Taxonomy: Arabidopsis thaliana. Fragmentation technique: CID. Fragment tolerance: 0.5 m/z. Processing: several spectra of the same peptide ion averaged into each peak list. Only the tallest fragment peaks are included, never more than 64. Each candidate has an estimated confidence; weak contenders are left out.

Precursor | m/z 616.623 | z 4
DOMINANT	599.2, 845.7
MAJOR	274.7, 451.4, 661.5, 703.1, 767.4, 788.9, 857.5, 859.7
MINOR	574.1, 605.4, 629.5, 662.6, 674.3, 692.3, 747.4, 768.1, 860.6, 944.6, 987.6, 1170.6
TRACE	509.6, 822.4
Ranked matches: {"[iTRAQ8plex]-EQLAIAEFADALLIIPK[iTRAQ8plex]": "strong"}
PTMs: an iTRAQ 8-plex tag on the N-terminus and an iTRAQ 8-plex tag on K17
Calculated monoisotopic mass: 2462.4610 Da
Matched intensity: 59%
Bond coverage: 8 of 16
From protein: T-complex protein 1 subunit alpha (CCT1, P28769)
Position in protein: 437-453
Organism: Arabidopsis thaliana
Order not fixed by the main ion series: E1-A6, A9-L12
Peak assignments: 451.4: y1, 274.7: y2++, 661.5: y3, 629.5: y9++, 703.1: y10++, 767.4: y11++, 788.9: b12++, 845.7: b13++, 859.7: b5 or y13++, 662.6: y3 M+1